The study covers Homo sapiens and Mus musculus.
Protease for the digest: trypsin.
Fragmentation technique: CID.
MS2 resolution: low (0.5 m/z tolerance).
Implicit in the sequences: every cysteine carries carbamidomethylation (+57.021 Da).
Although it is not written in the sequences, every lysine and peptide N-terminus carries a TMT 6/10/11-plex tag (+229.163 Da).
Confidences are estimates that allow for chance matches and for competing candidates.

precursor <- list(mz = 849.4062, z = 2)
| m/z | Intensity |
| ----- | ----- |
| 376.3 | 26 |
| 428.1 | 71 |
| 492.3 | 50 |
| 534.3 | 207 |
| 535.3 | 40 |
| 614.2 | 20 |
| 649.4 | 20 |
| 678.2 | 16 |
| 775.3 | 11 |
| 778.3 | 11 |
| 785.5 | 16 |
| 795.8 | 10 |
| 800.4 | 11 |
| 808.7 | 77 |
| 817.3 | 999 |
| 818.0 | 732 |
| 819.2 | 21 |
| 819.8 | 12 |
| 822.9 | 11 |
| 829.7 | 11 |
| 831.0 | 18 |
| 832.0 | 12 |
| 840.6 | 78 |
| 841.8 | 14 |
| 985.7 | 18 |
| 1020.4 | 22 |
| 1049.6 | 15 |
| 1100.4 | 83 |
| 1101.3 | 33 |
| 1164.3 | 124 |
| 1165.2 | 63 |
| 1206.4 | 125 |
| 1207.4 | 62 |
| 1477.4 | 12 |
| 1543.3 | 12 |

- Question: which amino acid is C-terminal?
  It is lysine (K).

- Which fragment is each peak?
  * 376.3 = y1
* 534.3 = y3
* 649.4 = y4
* 778.3 = y5
* 1020.4 = y8
* 1206.4 = y10
* 492.3 = b2
* 1164.3 = b9
* 535.3 = y3 isotope
* 1165.2 = b9 isotope
* 1207.4 = y10 isotope

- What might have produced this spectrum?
  1. M[Oxidation]DGEGNAEDGTK (prob. 0.99)

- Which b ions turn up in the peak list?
  b2 and b9.

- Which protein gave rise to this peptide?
  Sodium channel regulatory subunit beta-2 (Scn2b, Q56A07, Mus musculus), residues 204 to 215.

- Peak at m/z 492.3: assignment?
  m/z 492.3 corresponds to b2, i.e. the first 2 residues (MD), charge 1+.